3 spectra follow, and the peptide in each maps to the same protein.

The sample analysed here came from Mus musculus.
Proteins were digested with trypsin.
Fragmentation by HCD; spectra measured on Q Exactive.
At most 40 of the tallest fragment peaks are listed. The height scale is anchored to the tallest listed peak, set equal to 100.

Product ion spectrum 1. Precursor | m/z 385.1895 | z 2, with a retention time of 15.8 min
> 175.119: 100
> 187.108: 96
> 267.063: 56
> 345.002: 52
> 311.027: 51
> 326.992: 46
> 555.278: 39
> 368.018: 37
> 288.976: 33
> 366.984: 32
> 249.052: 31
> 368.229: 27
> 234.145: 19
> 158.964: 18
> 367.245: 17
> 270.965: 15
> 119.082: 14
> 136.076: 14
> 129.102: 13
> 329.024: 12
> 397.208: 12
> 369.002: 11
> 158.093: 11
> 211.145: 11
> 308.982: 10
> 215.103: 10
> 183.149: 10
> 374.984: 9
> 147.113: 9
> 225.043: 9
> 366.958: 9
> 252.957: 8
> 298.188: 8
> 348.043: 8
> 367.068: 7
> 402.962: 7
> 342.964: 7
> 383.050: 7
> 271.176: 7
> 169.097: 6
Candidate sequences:
1. DVSAYSK: 0.90
Identified fragments: 129.102 [y1-H2O], 136.076 [imm Y], 147.113 [y1], 187.108 [a2], 215.103 [b2], 234.145 [y2], 397.208 [y3], 555.278 [y5]

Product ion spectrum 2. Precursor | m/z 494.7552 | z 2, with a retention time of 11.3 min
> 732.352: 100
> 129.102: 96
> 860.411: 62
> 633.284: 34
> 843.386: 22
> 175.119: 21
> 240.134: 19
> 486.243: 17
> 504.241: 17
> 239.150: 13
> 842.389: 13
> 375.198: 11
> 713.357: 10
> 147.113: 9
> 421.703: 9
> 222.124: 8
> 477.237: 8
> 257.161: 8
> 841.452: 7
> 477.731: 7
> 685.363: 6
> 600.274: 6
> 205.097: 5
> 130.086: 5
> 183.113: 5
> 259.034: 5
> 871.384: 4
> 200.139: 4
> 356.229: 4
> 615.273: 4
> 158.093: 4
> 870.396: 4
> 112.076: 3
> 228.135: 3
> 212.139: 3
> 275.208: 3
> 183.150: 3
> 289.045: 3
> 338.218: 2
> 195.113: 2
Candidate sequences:
1. KQVEEAER: 0.99
Identified fragments: 158.093 [y1-NH3], 175.119 [y1], 200.139 [QV-CO internal], 228.135 [QV internal], 239.150 [b2-H2O], 240.134 [b2-NH3], 257.161 [b2], 338.218 [b3-H2O], 356.229 [b3], 375.198 [y3], 421.703 [y7-H2O²⁺], 486.243 [parent-NH3²⁺], 504.241 [y4], 615.273 [y5-H2O], 633.284 [y5], 732.352 [y6], 843.386 [y7-NH3], 860.411 [y7]

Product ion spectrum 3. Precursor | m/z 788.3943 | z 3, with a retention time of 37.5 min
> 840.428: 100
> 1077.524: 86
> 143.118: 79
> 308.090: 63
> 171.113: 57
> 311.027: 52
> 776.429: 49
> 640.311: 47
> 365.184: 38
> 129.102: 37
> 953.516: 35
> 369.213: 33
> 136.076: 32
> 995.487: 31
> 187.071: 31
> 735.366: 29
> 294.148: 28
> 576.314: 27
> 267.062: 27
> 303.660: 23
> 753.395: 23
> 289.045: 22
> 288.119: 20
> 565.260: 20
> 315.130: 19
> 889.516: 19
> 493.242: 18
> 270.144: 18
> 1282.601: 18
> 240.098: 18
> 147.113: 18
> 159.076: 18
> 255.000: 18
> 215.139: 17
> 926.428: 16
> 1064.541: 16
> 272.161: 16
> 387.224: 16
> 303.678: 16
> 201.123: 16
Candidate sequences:
1. AVTGYKDPYTGEQISLFQAM(ox)K: 0.99
Identified fragments: 129.102 [y1-H2O], 136.076 [imm Y], 143.118 [a2], 147.113 [y1], 159.076 [TG internal], 171.113 [b2], 187.071 [GE internal], 201.123 [VT internal], 272.161 [b3], 288.119 [TGE internal], 294.148 [y2], 315.130 [GEQ internal], 365.184 [y3], 493.242 [y4], 576.314 [y5-CH4SO], 640.311 [y5], 735.366 [b7], 753.395 [y6], 776.429 [y7-CH4SO], 840.428 [y7], 889.516 [y8-CH4SO], 953.516 [y8], 995.487 [b9], 1064.541 [y9-NH3], 1282.601 [b12]

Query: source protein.
Plectin (Plec, Q9QXS1).